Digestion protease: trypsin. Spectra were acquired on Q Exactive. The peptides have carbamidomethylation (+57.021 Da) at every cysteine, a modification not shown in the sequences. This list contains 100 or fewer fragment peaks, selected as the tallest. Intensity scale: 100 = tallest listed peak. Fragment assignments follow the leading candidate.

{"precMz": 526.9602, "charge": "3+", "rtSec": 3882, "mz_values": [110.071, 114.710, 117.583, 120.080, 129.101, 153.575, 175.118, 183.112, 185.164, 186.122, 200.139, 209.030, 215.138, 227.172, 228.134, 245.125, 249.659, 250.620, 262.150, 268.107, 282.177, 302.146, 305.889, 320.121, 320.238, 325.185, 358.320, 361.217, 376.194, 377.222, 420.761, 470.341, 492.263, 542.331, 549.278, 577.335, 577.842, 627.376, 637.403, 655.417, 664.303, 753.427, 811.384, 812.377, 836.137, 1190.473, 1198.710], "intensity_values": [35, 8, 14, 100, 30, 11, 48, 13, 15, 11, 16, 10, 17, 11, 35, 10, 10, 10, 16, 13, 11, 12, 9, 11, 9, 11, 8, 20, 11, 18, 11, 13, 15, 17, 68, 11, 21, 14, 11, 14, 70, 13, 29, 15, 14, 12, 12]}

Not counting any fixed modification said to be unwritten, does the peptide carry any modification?
Nope.

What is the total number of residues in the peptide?
Length: 14 residues.

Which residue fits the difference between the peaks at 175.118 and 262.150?
Observed 87.032, residue mass 87.032, matched to serine (S).

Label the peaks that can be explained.
imm(F) at 120.080, y1 at 175.118, b2-NH3 at 183.112, b2 at 200.139, internal TI at 215.138, y2-NH3 at 245.125, y2 at 262.150, internal FDG at 320.121, y3 at 361.217, y4 at 492.263, b5 at 542.331, y5 at 549.278, b6-H2O at 637.403, b6 at 655.417, y6 at 664.303, y7 at 811.384

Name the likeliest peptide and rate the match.
1. AKQTILLFDGMVSR	99%

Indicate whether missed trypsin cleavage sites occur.
Total missed: 1 (after K2).

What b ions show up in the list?
b2, b5 and b6.

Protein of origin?
Peptidase C14 caspase domain-containing protein (NITMOv2_3684, A0A0K2GGK9), residues 498 to 511.

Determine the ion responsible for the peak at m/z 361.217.
mz=361.217; ion=y3; description=the last 3 residues (VSR), charge 1+